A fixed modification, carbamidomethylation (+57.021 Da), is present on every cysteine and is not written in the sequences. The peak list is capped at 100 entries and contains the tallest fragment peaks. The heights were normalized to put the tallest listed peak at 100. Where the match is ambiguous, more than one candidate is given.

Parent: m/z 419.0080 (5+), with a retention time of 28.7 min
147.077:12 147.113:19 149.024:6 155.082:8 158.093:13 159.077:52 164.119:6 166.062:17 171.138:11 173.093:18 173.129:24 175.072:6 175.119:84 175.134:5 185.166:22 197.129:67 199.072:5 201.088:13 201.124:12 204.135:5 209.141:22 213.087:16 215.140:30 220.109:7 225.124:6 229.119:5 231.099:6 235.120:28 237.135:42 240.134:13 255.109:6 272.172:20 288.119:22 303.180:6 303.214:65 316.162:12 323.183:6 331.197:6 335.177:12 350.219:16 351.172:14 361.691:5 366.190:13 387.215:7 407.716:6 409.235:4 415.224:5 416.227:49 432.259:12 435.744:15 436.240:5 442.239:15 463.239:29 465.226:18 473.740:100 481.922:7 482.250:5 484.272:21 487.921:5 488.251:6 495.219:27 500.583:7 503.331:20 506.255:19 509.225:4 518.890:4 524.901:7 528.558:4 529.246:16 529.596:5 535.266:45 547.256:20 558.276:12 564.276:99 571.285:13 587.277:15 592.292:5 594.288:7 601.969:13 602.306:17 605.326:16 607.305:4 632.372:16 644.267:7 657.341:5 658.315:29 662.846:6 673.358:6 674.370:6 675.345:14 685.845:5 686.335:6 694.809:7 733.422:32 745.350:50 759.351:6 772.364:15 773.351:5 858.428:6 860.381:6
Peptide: SAELSSEGIRDDRNEEKR (confidence 99%)
Modified residues: none | Theoretical neutral mass: 2089.9988 Da | Error: +2.3 ppm | Share of listed intensity explained: 47% | Bonds covered: 12 of 17 | From protein: Ezrin (EZR, P15311) | Protein positions: 500-517
Labelled peaks: 175.119 y1, 303.214 y2, 432.259 y3, 675.345 y5, 416.227 y6^2+, 473.740 y7^2+, 316.162 y7^3+, 463.239 y11^3+, 506.255 y12^3+, 535.266 y13^3+, 564.276 y14^3+, 601.969 y15^3+, 159.077 b2, 288.119 b3, 158.093 y1-17, 658.315 y5-17, 407.716 y6-17^2+, 465.226 y7-17^2+, 685.845 y11-17^2+, 147.077 internal SS-28, 173.093 internal AE-28, 173.129 internal LS-28, 175.072 internal SS, 201.088 internal AE, 201.124 internal LS, 442.239 internal GIRD, 602.306 y15^3+ 13C
Likely also present: LVHVEEPHTETVRK (4+), giving 147.113 y1, 350.219 b3, 503.331 y4, 632.372 y5, 733.422 y6

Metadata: The sample was prepared from Homo sapiens. Fragmentation was done with HCD.